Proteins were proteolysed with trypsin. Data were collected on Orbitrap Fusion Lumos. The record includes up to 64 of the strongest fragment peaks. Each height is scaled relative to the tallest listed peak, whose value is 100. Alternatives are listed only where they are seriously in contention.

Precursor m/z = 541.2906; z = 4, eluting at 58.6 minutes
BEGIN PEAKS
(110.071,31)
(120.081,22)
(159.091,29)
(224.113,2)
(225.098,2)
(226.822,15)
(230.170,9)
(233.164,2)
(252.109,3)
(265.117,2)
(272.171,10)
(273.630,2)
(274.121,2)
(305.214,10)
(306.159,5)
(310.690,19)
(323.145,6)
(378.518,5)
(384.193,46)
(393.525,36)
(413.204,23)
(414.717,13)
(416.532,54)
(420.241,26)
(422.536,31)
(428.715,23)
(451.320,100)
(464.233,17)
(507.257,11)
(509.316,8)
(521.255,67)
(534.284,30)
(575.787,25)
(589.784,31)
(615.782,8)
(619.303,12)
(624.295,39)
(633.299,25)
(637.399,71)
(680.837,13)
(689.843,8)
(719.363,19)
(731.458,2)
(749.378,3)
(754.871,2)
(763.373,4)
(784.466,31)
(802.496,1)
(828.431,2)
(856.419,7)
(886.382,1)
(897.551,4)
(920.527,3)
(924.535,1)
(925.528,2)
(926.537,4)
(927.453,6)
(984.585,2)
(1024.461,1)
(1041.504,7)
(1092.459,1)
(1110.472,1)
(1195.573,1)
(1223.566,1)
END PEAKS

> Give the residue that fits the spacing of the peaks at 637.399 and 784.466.
Delta = 147.067; match: phenylalanine (F) (residue mass 147.068).

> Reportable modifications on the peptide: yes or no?
Yes (a TMTpro tag on the N-terminus, deamidation on N1 and a TMTpro tag on K14).

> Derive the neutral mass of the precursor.
Mass (neutral) 2161.133 Da, computed as (m/z − 1.00728) × 4.

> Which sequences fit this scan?
(tmtpro)-N(deam)NAGGHANHSLFWK(tmtpro) (95%)

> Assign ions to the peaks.
  110.071 immonium H
  120.081 immonium F
  159.091 immonium W
  224.113 internal-NH-CO
  225.098 internal-HS
  252.109 internal-NH
  305.214 whole tag
  310.690 y2-NH3²⁺
  323.145 internal-HAN
  393.525 b9³⁺
  420.241 b1
  422.536 b10³⁺
  428.715 b6²⁺
  451.320 y1
  464.233 b7²⁺
  521.255 b8²⁺
  534.284 b2
  589.784 b9²⁺
  624.295 b10-H2O²⁺
  633.299 b10²⁺
  637.399 y2
  680.837 b11-H2O²⁺
  689.843 b11²⁺
  719.363 b5
  763.373 b12²⁺
  784.466 y3
  828.431 a6
  856.419 b6
  897.551 y4
  927.453 b7
  984.585 y5
  1041.504 b8

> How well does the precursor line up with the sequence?
Compared with the calculated m/z (541.2901), the error amounts to +0.9 ppm.

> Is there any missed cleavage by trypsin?
No missed cleavages.

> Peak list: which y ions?
y1, y2, y3, y4 and y5.

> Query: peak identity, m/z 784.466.
The peak at m/z 784.466 is y3: the last 3 residues (FWK), charge 1+.